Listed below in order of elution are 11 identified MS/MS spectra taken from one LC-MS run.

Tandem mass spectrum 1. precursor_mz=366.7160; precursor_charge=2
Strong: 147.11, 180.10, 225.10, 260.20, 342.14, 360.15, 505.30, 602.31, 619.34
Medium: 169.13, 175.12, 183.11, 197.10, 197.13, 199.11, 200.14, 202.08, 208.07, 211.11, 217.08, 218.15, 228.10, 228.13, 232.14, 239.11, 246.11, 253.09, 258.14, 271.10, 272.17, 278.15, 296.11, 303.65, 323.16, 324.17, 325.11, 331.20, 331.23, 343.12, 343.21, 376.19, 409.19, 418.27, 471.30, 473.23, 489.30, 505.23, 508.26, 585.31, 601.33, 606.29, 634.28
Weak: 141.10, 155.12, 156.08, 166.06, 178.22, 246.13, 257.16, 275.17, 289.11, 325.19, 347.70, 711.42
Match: INSSAIK (almost certain, 99%)
Labelled peaks: 147.11 y1 | 200.14 a2 | 202.08 NS internal | 211.11 b2-NH3 | 228.10 SSA-H2O internal | 228.13 b2 | 246.11 SSA internal | 260.20 y2 | 271.10 NSS-H2O internal | 289.11 NSS internal | 331.23 y3 | 360.15 NSSA internal | 418.27 y4 | 473.23 b5 | 505.30 y5 | 601.33 y6-H2O | 602.31 y6-NH3 | 619.34 y6

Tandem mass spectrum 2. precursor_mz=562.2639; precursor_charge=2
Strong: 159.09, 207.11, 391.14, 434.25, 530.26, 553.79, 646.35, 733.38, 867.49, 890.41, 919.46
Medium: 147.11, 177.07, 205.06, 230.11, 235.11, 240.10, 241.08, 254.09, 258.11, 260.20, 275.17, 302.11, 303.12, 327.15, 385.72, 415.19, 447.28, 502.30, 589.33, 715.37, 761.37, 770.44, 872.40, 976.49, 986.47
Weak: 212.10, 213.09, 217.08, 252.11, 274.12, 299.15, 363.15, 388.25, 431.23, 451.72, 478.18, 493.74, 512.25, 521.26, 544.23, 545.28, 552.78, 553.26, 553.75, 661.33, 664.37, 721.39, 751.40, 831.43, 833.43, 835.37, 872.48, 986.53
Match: M[Oxidation]GWSGSGGLGAK (almost certain, 99%)
Labelled peaks: 147.11 y1 | 159.09 immonium W | 177.07 a2 | 205.06 b2 | 274.12 WS internal | 275.17 y3 | 327.15 b3-CH4SO | 363.15 a3 | 388.25 y4 | 391.14 b3 | 451.72 y10-NH3++ | 478.18 b4 | 502.30 y6 | 530.26 prec-CH4SO++ | 553.26 prec-H2O++ | 553.75 prec-NH3++ | 589.33 y7 | 646.35 y8 | 715.37 y9-H2O | 733.38 y9 | 919.46 y10 | 976.49 y11

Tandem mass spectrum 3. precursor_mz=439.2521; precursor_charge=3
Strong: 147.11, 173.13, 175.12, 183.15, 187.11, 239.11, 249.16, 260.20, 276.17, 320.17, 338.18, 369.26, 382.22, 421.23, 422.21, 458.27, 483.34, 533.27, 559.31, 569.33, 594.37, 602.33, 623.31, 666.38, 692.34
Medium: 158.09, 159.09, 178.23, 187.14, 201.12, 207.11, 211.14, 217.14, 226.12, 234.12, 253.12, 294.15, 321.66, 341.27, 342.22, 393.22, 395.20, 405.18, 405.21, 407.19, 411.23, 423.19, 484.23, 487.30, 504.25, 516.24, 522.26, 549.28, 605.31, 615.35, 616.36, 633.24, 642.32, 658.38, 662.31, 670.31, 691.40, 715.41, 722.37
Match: RVIPQVTVEM[Oxidation]K (almost certain, 99%)
Labelled peaks: 147.11 y1 | 253.12 y4-NH3++ | 294.15 y2 | 341.27 a3 | 369.26 b3 | 405.18 y3-H2O | 423.19 y3 | 504.25 y4-H2O | 522.26 y4 | 559.31 y5-CH4SO | 594.37 b5 | 623.31 y5 | 658.38 y6-CH4SO | 722.37 y6

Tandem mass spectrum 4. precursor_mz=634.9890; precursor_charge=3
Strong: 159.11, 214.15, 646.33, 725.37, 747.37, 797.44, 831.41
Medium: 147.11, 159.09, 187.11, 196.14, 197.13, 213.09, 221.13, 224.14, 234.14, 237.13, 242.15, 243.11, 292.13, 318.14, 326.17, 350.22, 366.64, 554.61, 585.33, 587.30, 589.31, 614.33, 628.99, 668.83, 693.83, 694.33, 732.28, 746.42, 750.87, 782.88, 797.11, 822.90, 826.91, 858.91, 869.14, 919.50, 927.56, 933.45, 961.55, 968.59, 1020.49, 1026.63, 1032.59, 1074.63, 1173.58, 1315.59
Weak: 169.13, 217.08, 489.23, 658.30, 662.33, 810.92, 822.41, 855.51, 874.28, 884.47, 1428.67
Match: QIPDLYPDRNESQISK (almost certain, 99%)
Labelled peaks: 147.11 y1 | 214.15 a2 | 224.14 b2-H2O | 234.14 y2 | 242.15 b2 | 326.17 IPD internal | 489.23 PDLY internal | 554.61 y14+++ | 587.30 y10++ | 628.99 prec-H2O+++ | 668.83 y11++ | 725.37 y12++ | 782.88 y13++ | 822.41 y14-H2O++ | 822.90 y14-NH3++ | 831.41 y14++ | 1173.58 y10 | 1428.67 b12
Another precursor seems to contribute: HFGENM[Oxidation]VISKPQNLFK/3 at m/z 635.66, with 732.28 b6 | 746.42 y6 | 961.55 y8 | 1074.63 y9

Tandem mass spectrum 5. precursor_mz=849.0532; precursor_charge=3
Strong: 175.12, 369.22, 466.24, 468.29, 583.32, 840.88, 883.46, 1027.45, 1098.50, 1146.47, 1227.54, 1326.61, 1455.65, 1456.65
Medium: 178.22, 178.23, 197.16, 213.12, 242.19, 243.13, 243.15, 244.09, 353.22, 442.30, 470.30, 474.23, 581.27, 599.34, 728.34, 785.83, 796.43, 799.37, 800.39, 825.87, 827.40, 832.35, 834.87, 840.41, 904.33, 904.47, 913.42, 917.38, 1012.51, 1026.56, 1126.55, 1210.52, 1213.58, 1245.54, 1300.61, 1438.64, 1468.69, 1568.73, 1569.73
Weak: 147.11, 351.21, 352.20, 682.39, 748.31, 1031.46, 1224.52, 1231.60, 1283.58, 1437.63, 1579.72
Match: KNPWSDSESDVSSNESNVDVPPR (almost certain, 99%)
Labelled peaks: 175.12 y1 | 243.15 b2 | 244.09 NE internal | 351.21 y3-H2O | 352.20 y3-NH3 | 369.22 y3 | 468.29 y4 | 583.32 y5 | 682.39 y6 | 728.34 b6 | 796.43 y7 | 883.46 y8 | 1012.51 y9 | 1126.55 y10 | 1146.47 b10 | 1213.58 y11 | 1227.54 b11-H2O | 1245.54 b11 | 1283.58 y12-NH3 | 1300.61 y12

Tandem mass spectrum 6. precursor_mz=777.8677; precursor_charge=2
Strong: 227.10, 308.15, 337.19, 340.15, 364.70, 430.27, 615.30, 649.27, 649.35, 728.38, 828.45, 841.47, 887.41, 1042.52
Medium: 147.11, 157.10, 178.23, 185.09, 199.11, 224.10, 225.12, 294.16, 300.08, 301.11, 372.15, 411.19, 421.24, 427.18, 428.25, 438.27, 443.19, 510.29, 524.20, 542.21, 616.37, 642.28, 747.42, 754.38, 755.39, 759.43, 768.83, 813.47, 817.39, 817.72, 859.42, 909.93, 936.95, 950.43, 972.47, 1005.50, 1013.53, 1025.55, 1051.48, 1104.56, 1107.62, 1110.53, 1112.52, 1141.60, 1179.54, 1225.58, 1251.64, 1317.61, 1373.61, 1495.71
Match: [Gln->pyro-Glu]-QLDSDGQPDSVPSVK (almost certain, 99%)
Labelled peaks: 147.11 y1 | 225.12 b2 | 301.11 DGQ internal | 340.15 b3 | 427.18 b4 | 430.27 y4 | 524.20 b5-H2O | 542.21 b5 | 616.37 y6 | 828.45 y8 | 1013.53 y10

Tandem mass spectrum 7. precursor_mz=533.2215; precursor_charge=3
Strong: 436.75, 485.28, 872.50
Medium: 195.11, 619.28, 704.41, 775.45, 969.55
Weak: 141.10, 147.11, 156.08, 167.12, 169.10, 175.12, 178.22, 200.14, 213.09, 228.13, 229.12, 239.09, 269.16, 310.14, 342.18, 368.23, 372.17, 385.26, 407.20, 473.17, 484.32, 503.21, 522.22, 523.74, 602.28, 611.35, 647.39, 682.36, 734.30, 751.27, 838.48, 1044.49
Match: AYHMVC[Methylthio]LDPDMEK (highly likely, 90%)
Labelled peaks: 147.11 y1 | 310.14 y5++ | 372.17 b3 | 407.20 y3 | 503.21 b4 | 522.22 y4 | 602.28 b5 | 619.28 y5 | 734.30 y6 | 751.27 b6

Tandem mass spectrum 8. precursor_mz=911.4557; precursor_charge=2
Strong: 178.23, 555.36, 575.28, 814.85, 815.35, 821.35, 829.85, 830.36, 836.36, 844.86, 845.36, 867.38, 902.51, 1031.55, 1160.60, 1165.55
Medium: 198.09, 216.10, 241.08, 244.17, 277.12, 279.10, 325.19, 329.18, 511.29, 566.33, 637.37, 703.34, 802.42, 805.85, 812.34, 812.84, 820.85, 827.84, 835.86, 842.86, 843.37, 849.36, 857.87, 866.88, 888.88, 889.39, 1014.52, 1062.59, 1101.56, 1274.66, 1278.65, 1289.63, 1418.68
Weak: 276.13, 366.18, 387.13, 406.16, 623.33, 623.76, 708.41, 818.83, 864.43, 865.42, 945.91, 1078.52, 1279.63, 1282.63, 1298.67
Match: GSALSQLSFEVGAPM[Oxidation]SPK (highly likely, 90%)
Labelled peaks: 198.09 b3-H2O | 216.10 b3 | 244.17 y2 | 329.18 b4 | 511.29 y5-CH4SO | 575.28 y5 | 703.34 y7 | 802.42 y8 | 1014.52 y10-CH4SO | 1078.52 y10 | 1101.56 b11-H2O | 1165.55 y11 | 1278.65 y12
Another precursor seems to contribute: GAFEEEEEPSYPILGR/2 at m/z 911.93, with 276.13 b3 | 555.36 y5 | 902.51 y8 | 1031.55 y9 | 1160.60 y10 | 1289.63 y11 | 1418.68 y12

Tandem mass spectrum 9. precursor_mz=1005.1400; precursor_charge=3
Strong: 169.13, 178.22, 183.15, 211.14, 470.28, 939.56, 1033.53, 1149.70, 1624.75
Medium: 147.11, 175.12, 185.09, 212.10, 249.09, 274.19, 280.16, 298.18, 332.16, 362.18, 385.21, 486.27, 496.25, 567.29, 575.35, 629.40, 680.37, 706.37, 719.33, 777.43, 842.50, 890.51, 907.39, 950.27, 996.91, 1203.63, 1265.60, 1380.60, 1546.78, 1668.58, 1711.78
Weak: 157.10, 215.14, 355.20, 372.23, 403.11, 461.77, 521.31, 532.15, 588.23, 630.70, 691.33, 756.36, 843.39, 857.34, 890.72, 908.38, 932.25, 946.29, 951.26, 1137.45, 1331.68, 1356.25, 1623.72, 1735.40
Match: TM[Oxidation]LEDLGMDDEGDDDPVPLPNVNAAILK (highly likely, 90%)
Labelled peaks: 147.11 y1 | 185.09 b2-CH4SO | 249.09 b2 | 298.18 b3-CH4SO | 362.18 b3 | 403.11 GDDD internal | 461.77 y9-NH3++ | 470.28 y9++ | 496.25 PNVNA internal | 521.31 PLPNV internal | 567.29 PNVNAA internal | 575.35 y11++ | 588.23 b5-H2O | 629.40 y6 | 691.33 a6 | 719.33 b6 | 842.50 y8 | 843.39 b8-CH4SO | 907.39 b8 | 939.56 y9 | 1137.45 b10 | 1149.70 y11 | 1668.58 b15

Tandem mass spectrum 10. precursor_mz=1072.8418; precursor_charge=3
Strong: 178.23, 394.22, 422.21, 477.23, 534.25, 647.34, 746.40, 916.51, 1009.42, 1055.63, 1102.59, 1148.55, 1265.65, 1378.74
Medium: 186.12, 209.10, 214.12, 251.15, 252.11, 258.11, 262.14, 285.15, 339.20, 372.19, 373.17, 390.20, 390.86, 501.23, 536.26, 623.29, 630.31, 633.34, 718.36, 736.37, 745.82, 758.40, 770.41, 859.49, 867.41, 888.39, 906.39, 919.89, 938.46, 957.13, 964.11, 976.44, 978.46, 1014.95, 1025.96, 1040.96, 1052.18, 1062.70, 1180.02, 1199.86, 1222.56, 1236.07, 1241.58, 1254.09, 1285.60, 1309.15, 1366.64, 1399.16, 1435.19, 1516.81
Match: NVAHNSLMAM[Oxidation]AEETGEHLYWGLVLGSQDK (almost certain, 98%)
Labelled peaks: 186.12 a2 | 209.10 AH internal | 214.12 b2 | 251.15 HL internal | 252.11 HN internal | 262.14 y2 | 285.15 b3 | 372.19 y3-H2O | 373.17 y3-NH3 | 390.20 y3 | 394.22 a4 | 422.21 b4 | 477.23 y4 | 534.25 y5 | 536.26 b5 | 623.29 b6 | 630.31 y6-NH3 | 647.34 y6 | 718.36 b7-H2O | 736.37 b7 | 746.40 y7 | 758.40 y13++ | 859.49 y8 | 867.41 b8 | 916.51 y9 | 919.89 b17++ | 938.46 b9 | 976.44 b18++ | 1102.59 y10 | 1265.65 y11 | 1285.60 b23++ | 1378.74 y12

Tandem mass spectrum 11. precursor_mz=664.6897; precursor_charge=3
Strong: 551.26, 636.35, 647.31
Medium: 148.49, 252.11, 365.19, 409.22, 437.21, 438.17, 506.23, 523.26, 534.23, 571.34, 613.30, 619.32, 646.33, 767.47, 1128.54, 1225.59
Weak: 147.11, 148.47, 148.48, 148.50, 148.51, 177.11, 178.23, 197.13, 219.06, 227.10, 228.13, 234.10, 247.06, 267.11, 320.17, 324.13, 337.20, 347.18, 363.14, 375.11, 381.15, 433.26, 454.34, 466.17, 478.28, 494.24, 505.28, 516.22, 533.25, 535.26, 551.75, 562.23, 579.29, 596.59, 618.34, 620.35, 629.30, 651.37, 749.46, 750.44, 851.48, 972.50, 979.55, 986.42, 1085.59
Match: KLESIPVPC[Methylthio]QTVLDYLK (highly likely, 90%)
Labelled peaks: 147.11 y1 | 177.11 b3-H2O++ | 571.34 b5 | 613.30 y10++ | 651.37 y5 | 749.46 b7-H2O | 750.44 y6 | 767.47 b7 | 851.48 y7 | 979.55 y8 | 1128.54 y9 | 1225.59 y10

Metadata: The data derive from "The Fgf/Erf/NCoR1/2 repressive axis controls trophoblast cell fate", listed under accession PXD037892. The biological material was derived from Mus musculus. Sample conditions: strain: TSGFP trophoblast stem cell line; material: trophoblast stem cells; genotype: Tbl1x-3xFlag overexpression; treatment: PD0325901; dose: 3 µM; extract: anti-FLAG co-immunoprecipitation of nuclear extract, on-bead digest; method: Orbitrap Fusion Lumos. The digestion used trypsin. Acquired with HCD fragmentation.